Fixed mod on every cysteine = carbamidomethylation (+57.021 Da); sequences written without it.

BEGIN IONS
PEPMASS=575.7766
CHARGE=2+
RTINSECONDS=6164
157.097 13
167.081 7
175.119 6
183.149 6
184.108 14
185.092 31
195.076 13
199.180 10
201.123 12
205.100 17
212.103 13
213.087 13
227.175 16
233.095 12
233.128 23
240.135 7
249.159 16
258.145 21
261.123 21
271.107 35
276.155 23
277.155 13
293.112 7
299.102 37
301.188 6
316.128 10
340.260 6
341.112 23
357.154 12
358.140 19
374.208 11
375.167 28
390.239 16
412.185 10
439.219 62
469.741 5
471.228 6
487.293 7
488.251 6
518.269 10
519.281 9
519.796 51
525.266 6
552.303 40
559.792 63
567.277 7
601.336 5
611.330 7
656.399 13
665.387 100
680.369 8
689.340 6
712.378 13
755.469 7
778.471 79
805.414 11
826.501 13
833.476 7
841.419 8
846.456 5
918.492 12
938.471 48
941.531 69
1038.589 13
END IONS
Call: DPPETFAAFR
Confidence: 80%
Alternative assignments: none of these (confidence 20%)
Measured neutral mass: 1149.539 Da
Fragment assignments: 175.119 is y1, 611.330 is y5, 712.378 is y6, 841.419 is y7, 938.471 is y8, 469.741 is y8(2+), 518.269 is y9(2+), 213.087 is b2, 195.076 is b2-H2O, 185.092 is a2

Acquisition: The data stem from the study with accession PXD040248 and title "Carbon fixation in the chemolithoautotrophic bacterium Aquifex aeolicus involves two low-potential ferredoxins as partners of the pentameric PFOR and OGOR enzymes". The sample originates from Aquifex aeolicus. Sample details: strain: VF5; material: cells; medium: SME mineral medium with thiosulfate under H2/CO2; time: late exponential phase; extract: total protein extract (5% SDS), S-Trap digestion. Digestion protease: trypsin. Instrument: Q Exactive (fragmentation by HCD).